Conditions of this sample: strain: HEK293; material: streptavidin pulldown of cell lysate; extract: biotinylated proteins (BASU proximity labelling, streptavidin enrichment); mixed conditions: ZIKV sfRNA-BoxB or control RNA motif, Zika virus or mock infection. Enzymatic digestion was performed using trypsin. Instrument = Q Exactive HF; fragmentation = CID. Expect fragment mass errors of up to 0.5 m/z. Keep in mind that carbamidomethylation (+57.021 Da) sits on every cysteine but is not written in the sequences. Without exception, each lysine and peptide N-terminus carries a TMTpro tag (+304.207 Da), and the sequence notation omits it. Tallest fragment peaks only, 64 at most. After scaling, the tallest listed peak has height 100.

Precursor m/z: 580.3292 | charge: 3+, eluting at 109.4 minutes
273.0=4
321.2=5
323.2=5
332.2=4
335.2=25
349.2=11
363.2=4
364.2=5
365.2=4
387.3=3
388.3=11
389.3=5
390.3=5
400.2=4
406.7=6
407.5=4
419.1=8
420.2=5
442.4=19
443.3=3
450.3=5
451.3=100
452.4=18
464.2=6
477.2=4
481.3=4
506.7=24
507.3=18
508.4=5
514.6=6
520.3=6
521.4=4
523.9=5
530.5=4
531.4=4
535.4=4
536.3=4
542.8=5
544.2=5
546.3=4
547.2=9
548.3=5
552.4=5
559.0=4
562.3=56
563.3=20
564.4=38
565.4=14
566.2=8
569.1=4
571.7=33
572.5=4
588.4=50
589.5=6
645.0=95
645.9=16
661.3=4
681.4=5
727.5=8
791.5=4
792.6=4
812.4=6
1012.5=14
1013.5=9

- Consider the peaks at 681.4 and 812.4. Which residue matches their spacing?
  The match is methionine (M): gap 131.0, residue mass 131.0.

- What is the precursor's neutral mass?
  (m/z − 1.00728) × 3 = 1737.966 Da.

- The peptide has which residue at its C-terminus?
  K (lysine).

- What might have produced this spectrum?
  * TFQMAEYLK [99%]

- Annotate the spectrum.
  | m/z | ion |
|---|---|
| 442.4 | b5^2+ |
| 451.3 | y1 |
| 452.4 | y1 isotope |
| 464.2 | y5^2+ |
| 506.7 | b6^2+ |
| 564.4 | y2 |
| 565.4 | y2 isotope |
| 588.4 | b7^2+ |
| 645.0 | b8^2+ |
| 681.4 | b3 |
| 727.5 | y3 |
| 812.4 | b4 |
| 1012.5 | b6 |
| 1013.5 | b6 isotope |

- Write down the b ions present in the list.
  b3, b4, b5, b6, b7 and b8.

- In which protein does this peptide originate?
  Replication factor C subunit 2 (RFC2, P35250), residues 305 to 313.

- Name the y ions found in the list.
  y1, y2, y3 and y5.

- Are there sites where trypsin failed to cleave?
  None.